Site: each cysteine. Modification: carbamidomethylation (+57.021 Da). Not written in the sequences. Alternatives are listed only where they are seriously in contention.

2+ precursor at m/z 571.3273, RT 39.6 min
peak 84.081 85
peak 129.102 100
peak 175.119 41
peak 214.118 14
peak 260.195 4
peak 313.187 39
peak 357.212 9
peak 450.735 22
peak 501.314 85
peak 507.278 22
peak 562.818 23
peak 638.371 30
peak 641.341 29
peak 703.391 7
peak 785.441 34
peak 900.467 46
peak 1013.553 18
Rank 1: KLDFHPTKR
Estimated confidence: 0.99
Next best: none found
Precursor error: -0.3 ppm; Explained intensity: 73%; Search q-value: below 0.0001
Labelled peaks: 175.119 -> y1 | 501.314 -> y4 | 638.371 -> y5 | 785.441 -> y6 | 900.467 -> y7 | 450.735 -> y7²⁺ | 1013.553 -> y8 | 507.278 -> y8²⁺ | 357.212 -> b3 | 641.341 -> b5 | 562.818 -> parent-NH3²⁺ | 84.081 -> immonium K-NH3

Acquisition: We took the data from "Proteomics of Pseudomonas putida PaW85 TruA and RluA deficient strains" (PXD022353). This sample is of Pseudomonas putida KT2440 origin. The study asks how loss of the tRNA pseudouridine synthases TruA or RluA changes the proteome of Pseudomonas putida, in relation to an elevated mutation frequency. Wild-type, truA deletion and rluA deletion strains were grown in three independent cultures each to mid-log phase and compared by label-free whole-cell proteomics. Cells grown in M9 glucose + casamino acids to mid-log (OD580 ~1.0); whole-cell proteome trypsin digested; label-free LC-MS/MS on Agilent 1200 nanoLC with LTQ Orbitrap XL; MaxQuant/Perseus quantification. The sample: strain: PaW85 (KT2440 isogenic); material: whole cells; genotype: wild type; medium: M9 glucose + casamino acids; time: mid-log phase. The digestion used trypsin. Instrument of acquisition: LTQ Orbitrap XL.